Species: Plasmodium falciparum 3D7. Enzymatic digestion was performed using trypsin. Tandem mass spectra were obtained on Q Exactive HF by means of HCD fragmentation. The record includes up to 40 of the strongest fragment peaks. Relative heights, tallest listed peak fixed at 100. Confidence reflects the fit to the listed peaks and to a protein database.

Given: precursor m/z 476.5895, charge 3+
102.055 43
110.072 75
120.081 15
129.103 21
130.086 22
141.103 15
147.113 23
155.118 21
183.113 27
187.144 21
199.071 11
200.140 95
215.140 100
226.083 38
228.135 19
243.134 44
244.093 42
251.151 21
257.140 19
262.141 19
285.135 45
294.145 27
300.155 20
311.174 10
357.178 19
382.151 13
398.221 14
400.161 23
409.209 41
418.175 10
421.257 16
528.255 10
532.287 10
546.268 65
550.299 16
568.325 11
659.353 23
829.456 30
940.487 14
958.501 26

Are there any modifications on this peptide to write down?
No modification to report.

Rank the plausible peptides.
#1 IENIEGIIHFDK (confidence 0.99)

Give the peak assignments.
ion	m/z
E immonium	102.055
H immonium	110.072
F immonium	120.081
y1-H2O	129.103
y1-NH3	130.086
y1	147.113
NI-CO internal	200.140
a2	215.140
EN-H2O internal	226.083
NI internal	228.135
b2	243.134
EN internal	244.093
IH internal	251.151
HF-CO internal	257.140
y2	262.141
HF internal	285.135
IEG internal	300.155
b3	357.178
IHF internal	398.221
HFD internal	400.161
y3	409.209
GIIH internal	421.257
y4-H2O	528.255
y4	546.268
y5	659.353
y7	829.456
y8-H2O	940.487
y8	958.501

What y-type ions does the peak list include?
y1, y2, y3, y4, y5, y7 and y8.

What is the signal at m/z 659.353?
m/z 659.353 corresponds to y5, i.e. the last 5 residues (IHFDK), charge 1+.